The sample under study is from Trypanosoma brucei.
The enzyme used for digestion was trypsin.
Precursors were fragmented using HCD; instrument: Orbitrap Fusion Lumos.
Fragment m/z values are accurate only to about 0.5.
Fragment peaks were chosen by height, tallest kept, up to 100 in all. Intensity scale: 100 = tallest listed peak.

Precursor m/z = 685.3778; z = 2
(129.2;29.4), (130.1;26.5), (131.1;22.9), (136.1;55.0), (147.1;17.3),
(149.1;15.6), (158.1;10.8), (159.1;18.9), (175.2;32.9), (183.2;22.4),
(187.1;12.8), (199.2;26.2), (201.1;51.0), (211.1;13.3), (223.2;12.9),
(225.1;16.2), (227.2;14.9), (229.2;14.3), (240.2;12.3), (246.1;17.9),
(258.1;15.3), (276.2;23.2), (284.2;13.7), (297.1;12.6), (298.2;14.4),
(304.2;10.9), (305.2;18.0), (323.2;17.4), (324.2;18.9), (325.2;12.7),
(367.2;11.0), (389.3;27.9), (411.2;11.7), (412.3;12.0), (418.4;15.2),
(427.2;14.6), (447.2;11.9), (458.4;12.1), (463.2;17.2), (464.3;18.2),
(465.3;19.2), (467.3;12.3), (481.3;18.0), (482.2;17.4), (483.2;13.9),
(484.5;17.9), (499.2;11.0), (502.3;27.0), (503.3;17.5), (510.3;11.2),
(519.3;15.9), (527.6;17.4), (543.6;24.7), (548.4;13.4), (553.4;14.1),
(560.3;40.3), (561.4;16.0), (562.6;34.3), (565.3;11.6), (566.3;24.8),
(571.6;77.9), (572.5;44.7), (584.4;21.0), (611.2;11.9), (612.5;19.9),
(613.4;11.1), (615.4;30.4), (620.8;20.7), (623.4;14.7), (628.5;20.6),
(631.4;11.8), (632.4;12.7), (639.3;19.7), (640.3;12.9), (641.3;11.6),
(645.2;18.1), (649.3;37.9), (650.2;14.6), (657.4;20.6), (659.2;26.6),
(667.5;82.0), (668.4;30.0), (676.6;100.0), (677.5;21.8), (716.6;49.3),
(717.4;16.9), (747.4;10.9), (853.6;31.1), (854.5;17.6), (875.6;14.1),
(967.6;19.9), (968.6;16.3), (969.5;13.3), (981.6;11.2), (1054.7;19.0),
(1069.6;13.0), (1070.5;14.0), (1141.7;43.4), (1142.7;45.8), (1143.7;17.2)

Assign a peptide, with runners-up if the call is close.
EVSSNHTLLLTR
P(correct): 0.99

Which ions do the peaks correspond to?
- 175.2: y1
- 201.1: a2
- 211.1: b2-H2O
- 229.2: b2
- 276.2: y2
- 298.2: b3-H2O
- 389.3: y3
- 499.2: b5-H2O
- 502.3: y4
- 571.6: y10++
- 615.4: y5
- 620.8: y11++
- 676.6: prec-H2O++
- 716.6: y6
- 717.4: y6 iso1
- 853.6: y7
- 854.5: y7 iso1
- 967.6: y8
- 981.6: b9
- 1054.7: y9
- 1141.7: y10

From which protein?
Uncharacterized protein (Tb10.389.1590, Q389C8), residues 35 to 46.